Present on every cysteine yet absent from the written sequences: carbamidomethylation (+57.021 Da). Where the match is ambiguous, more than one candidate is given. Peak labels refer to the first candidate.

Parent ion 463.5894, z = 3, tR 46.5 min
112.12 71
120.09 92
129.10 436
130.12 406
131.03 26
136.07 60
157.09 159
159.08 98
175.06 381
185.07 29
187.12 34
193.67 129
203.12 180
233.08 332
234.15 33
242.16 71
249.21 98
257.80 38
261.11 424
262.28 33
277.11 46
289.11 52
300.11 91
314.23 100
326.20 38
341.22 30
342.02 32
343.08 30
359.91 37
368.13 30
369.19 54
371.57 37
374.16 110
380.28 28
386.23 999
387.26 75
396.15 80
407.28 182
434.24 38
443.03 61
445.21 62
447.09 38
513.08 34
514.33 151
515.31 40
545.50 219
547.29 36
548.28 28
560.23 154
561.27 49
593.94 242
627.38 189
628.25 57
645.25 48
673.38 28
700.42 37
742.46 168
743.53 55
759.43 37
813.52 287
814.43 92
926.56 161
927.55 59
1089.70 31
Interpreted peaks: y1 at 175.06, y3 at 289.11, y4 at 386.23, y4++ at 193.67, y5 at 514.33, y5++ at 257.80, y6 at 627.38, y6++ at 314.23, y7 at 742.46, y8 at 813.52, y8++ at 407.28, y9 at 926.56, y10 at 1089.70, y10++ at 545.50, y11++ at 593.94, b2 at 203.12, b3 at 300.11, y1-H2O at 157.09, y4-NH3 at 369.19, b2-H2O at 185.07, b4-H2O at 445.21, imm Y at 136.07, y4 iso1 at 387.26, y5 iso1 at 515.31, y6 iso1 at 628.25, y7 iso1 at 743.53, y8 iso1 at 814.43, y9 iso1 at 927.55
Call: TTPYIADLKPGGR
ID confidence: near certain, 99%
Alternatives: none found
Mods: none
Elemental formula: C62H101N17O19
Calculated monoisotopic mass: 1387.7460 Da
Matched intensity: 57%
Precursor neutral mass: 1387.746 Da

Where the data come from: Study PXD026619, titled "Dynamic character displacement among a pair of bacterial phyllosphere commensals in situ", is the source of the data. Species listed for the study: Rhizobium sp. Leaf68 and Sphingomonas sp. Leaf257. Enzyme used for proteolysis: trypsin. Which instrument and fragmentation? Orbitrap Fusion and HCD. Fragments were measured at unit resolution, so match them within 0.5 m/z.